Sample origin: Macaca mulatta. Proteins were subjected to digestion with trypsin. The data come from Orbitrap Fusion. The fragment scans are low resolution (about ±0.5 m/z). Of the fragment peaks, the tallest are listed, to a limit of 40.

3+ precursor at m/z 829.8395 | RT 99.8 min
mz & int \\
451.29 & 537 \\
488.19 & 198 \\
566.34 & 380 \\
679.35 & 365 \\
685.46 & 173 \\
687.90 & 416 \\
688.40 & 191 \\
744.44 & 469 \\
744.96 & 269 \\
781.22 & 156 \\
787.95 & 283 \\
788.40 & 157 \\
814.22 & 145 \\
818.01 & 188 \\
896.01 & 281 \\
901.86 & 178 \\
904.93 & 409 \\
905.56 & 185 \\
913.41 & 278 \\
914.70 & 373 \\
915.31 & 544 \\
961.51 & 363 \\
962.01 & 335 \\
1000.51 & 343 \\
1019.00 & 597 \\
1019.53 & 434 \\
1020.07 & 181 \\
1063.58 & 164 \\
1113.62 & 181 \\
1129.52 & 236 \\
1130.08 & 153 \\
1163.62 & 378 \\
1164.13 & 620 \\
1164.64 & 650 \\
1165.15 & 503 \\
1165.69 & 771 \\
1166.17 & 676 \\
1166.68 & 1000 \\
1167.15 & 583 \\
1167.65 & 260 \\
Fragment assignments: {"451.29": "y1", "566.34": "y2", "679.35": "y3", "685.46": "b4", "687.90": "b7++", "744.44": "b8++", "787.95": "b9++", "896.01": "b11-H2O++", "901.86": "y10++", "904.93": "b11++", "913.41": "y5", "961.51": "b12++", "1000.51": "y6", "1019.00": "b13++", "1063.58": "y13++", "1113.62": "y7"}
Possible peptides:
1) (tmtpro)-GPLLK(tmtpro)QELSSFIDK(tmtpro) | confident
Modified residues: a TMTpro tag on the N-terminus, a TMTpro tag on K5 and a TMTpro tag on K14
Molecular formula: C96[13C]21H194N20[15N]6O31
Calculated monoisotopic mass: 2486.4930 Da
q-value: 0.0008
Source protein: Vitamin D-binding protein (GC, F6WR51)
Position in protein: 405-418
Taxon: Macaca mulatta
Neutral mass: 2486.497 Da